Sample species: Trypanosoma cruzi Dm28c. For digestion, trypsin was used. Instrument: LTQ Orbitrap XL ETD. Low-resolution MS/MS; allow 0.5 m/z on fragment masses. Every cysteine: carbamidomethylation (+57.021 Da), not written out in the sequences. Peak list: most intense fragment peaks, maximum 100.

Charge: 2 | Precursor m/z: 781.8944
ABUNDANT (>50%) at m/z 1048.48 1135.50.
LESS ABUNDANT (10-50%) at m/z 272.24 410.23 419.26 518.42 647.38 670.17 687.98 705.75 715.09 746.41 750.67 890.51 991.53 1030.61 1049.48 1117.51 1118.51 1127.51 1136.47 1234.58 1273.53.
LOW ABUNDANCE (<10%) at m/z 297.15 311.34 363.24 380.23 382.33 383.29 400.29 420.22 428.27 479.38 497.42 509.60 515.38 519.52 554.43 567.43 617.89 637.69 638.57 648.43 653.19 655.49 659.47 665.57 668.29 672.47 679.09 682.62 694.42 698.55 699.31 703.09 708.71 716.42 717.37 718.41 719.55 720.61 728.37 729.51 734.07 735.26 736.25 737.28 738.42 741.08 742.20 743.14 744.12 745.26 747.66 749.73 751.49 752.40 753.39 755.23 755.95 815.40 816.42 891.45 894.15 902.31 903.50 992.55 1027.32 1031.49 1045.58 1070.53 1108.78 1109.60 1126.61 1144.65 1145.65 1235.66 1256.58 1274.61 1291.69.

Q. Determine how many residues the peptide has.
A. The peptide is 15 residues long.

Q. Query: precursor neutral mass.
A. 1561.774 Da, from (m/z − 1.00728) × 2.

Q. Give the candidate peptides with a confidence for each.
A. LGGTVSGTNEEVFPR
Chance of being right: 99%

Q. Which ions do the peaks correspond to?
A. 272.24 y2, 400.29 a5, 410.23 b5-H2O, 419.26 y3, 420.22 y3 M+1, 428.27 b5, 515.38 b6, 518.42 y4, 519.52 y4 M+1, 647.38 y5, 648.43 y5 M+1, 687.98 y13-H2O^2, 890.51 y7, 891.45 y7 M+1, 991.53 y8, 992.55 y8 M+1, 1030.61 y9-H2O, 1045.58 b11, 1048.48 y9, 1049.48 y9 M+1, 1117.51 y10-H2O, 1126.61 b12-H2O, 1127.51 b12-NH3, 1135.50 y10, 1136.47 y10 M+1, 1144.65 b12, 1145.65 b12 M+1, 1234.58 y11, 1235.66 y11 M+1, 1273.53 b13-H2O, 1291.69 b13

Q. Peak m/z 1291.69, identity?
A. The ion b13 gives the peak at m/z 1291.69; it corresponds to the first 13 residues (LGGTVSGTNEEVF), charge 1+.

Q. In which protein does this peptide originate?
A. EF-hand domain-containing protein (TCDM_00671, V5DT33), residues 298 to 312.